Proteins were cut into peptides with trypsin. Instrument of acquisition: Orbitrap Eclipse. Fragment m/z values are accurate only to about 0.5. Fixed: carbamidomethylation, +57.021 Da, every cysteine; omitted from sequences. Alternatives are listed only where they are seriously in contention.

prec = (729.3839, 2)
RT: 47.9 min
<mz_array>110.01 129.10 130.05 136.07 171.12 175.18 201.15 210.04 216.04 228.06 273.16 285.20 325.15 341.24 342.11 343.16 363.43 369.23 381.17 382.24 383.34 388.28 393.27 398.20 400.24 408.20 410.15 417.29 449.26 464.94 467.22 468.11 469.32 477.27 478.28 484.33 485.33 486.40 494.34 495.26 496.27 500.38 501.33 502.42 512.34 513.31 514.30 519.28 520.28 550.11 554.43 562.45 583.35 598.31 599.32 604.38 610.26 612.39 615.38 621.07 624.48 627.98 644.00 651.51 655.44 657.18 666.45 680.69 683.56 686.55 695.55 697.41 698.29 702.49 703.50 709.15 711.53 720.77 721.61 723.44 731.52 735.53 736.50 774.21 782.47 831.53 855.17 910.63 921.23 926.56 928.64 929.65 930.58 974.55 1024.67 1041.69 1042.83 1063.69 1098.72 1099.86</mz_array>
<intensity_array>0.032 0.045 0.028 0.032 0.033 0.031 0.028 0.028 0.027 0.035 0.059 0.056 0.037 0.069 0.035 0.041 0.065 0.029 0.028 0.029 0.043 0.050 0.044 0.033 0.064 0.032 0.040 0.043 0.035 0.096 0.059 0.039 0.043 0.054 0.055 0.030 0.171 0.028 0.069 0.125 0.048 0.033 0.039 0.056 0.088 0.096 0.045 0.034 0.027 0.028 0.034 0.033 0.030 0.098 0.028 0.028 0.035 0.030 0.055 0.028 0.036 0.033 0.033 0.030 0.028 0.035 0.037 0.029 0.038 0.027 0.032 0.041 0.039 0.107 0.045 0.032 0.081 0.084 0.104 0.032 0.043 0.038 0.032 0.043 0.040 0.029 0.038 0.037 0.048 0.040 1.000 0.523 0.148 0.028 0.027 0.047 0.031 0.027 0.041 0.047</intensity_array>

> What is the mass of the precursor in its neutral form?
Neutral mass: 1456.753 Da; formula: (m/z − 1.00728) × 2.

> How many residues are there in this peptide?
A total of 16 residues.

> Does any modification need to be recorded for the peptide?
No, none.

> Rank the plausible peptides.
GSTNGLPESGGLGLAK
Probability: 99%

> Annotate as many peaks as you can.
b3-H2O	228.06
b4-NH3	343.16
y4	388.28
b5-NH3	400.24
b5	417.29
y10 2+	464.94
y5	501.33
b6-H2O	512.34
b6-NH3	513.31
b7-NH3	610.26
y7	615.38
y8	702.49
y8 isotope	703.50
y9	831.53
y10-H2O	910.63
y10	928.64
y10 isotope	929.65
y11	1041.69
y11 isotope	1042.83
y12	1098.72